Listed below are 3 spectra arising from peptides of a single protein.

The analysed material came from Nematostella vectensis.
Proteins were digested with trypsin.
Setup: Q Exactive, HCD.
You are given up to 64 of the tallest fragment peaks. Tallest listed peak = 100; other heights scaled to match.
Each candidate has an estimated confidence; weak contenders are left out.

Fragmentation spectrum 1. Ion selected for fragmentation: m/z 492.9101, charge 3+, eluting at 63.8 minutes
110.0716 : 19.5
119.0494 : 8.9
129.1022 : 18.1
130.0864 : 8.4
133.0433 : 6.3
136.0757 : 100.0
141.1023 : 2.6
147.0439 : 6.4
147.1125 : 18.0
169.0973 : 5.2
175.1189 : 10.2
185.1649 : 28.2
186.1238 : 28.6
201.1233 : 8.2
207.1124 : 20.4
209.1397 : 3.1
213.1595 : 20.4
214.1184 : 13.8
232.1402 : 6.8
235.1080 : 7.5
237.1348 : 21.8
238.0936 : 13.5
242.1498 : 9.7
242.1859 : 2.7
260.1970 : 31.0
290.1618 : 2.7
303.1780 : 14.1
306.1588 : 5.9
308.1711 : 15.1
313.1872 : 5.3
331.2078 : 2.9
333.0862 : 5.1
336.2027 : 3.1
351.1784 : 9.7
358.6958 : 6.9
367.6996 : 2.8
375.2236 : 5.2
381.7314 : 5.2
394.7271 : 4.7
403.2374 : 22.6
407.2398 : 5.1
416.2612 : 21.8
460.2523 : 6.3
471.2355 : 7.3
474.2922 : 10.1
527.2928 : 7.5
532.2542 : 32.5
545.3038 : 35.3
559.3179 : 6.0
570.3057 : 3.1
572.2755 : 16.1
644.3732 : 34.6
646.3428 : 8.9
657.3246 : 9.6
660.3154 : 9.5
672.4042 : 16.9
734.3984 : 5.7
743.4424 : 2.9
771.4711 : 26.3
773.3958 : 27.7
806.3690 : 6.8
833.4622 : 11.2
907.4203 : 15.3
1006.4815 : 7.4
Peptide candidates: {"YAVHVTC[+57.0215]GDVDIK": "high, 99%"}
Ion assignments: 110.0716 Imm-H, 129.1022 y1-H2O, 130.0864 y1-NH3, 133.0433 Imm-C(cam), 136.0757 Imm-Y, 147.1125 y1, 207.1124 a2, 235.1080 b2, 242.1859 y2-H2O, 260.1970 y2, 308.1711 int AVH, 333.0862 int C[+57.0215]GD, 336.2027 int VHV, 375.2236 y3, 407.2398 int AVHV, 471.2355 b4, 474.2922 y4, 570.3057 b5, 572.2755 y10++, 646.3428 y6, 657.3246 y12++, 806.3690 y7, 907.4203 y8, 1006.4815 y9
Looks chimeric with: NVVLVEGVR [z=2] - 175.1189 y1, 214.1184 b2, 313.1872 b3, 331.2078 y3, 460.2523 y4, 559.3179 y5, 672.4042 y6, 771.4711 y7

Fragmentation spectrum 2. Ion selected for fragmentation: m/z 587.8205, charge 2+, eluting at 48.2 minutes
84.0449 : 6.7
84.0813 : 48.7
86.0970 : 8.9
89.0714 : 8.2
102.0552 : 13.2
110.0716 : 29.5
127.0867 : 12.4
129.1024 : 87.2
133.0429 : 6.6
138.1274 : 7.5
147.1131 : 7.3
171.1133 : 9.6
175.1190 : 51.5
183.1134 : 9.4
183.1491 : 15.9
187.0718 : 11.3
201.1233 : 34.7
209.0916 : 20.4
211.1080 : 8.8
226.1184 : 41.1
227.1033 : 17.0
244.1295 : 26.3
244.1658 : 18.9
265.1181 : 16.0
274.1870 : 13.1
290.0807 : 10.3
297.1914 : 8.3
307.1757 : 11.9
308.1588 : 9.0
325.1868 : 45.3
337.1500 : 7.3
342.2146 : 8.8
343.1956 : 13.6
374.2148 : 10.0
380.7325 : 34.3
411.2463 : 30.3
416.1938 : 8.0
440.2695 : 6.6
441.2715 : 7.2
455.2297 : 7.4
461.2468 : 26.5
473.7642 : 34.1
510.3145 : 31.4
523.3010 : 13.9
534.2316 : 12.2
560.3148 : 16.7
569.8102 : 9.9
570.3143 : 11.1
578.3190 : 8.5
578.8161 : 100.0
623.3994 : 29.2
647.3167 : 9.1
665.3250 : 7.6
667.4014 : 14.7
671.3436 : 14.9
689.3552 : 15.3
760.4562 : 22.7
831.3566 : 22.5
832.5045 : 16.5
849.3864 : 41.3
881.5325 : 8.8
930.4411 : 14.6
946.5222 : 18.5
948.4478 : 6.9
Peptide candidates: {"EVGEHLVHVR": "high, 99%"}
Ion assignments: 84.0449 Imm-E-H2O, 86.0970 Imm-L/I, 102.0552 a1, 110.0716 Imm-H, 175.1190 y1, 187.0718 int GE, 201.1233 a2, 211.1080 b2-H2O, 274.1870 y2, 380.7325 y6++, 411.2463 y3, 473.7642 y8++, 510.3145 y4, 523.3010 y9++, 534.2316 b5-H2O, 578.8161 parent-H2O++, 623.3994 y5, 647.3167 b6-H2O, 665.3250 b6, 760.4562 y6, 946.5222 y8

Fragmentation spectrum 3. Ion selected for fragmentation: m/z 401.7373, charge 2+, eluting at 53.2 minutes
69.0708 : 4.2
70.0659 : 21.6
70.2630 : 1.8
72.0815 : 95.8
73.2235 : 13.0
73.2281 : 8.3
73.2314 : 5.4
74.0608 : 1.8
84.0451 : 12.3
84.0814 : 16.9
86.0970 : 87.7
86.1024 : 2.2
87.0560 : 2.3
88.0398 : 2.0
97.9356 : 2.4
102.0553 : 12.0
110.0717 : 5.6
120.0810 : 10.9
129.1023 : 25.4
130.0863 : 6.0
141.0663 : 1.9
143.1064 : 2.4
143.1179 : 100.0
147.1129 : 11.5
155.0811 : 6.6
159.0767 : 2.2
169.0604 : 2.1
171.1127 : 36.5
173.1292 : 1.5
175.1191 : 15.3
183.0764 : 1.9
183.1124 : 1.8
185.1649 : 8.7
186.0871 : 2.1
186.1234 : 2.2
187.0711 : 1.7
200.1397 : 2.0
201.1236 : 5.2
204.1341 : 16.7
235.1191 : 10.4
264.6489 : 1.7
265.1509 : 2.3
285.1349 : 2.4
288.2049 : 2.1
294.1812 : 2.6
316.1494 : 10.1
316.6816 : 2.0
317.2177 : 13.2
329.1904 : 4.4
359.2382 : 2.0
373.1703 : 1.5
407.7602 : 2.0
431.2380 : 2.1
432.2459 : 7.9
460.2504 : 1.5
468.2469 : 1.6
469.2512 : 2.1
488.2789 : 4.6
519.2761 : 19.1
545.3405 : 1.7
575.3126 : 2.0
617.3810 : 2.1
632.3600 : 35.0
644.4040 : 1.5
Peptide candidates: {"AVISDLGK": "high, 99%"}
Ion assignments: 72.0815 Imm-V, 84.0814 Imm-K-NH3, 86.0970 Imm-L/I, 88.0398 Imm-D, 129.1023 y1-H2O, 130.0863 y1-NH3, 143.1179 a2, 147.1129 y1, 171.1127 b2, 173.1292 int IS-CO, 183.1124 int IS-H2O, 186.1234 y2-H2O, 201.1236 int IS, 204.1341 y2, 316.1494 int ISD, 316.6816 y6++, 317.2177 y3, 373.1703 int SDLG, 432.2459 y4, 468.2469 b5-H2O, 519.2761 y5, 632.3600 y6

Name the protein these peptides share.
Calponin-homology (CH) domain-containing protein (NEMVEDRAFT_v1g239614, A7RNL3).